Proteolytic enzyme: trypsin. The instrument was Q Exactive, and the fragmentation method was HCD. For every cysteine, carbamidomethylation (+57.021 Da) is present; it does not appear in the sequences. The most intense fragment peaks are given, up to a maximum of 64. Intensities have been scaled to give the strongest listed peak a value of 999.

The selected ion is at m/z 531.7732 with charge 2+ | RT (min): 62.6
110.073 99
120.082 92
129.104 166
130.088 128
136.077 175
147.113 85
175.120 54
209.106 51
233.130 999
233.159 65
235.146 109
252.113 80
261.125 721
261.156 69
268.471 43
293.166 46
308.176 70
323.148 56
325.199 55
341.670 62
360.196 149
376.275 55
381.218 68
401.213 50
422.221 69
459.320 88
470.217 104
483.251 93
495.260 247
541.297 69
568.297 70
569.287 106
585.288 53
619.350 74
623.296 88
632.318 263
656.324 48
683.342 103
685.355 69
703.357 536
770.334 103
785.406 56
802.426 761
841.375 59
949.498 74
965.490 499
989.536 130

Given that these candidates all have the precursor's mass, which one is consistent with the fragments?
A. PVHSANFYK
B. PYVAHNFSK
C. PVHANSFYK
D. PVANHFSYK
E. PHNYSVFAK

Candidate B, PYVAHNFSK.

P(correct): 99%
Marked peaks: 110.073 Imm-H, 120.082 Imm-F, 129.104 y1-H2O, 130.088 y1-NH3, 136.077 Imm-Y, 147.113 y1, 209.106 internal AH, 233.130 a2, 261.125 b2, 308.176 internal VAH, 323.148 internal AHN, 341.670 b6(2+), 360.196 b3, 381.218 y3, 422.221 internal VAHN, 470.217 internal AHNF, 483.251 y8(2+), 495.260 y4, 568.297 b5, 632.318 y5, 685.355 y6-H2O, 703.357 y6, 785.406 y7-NH3, 802.426 y7, 965.490 y8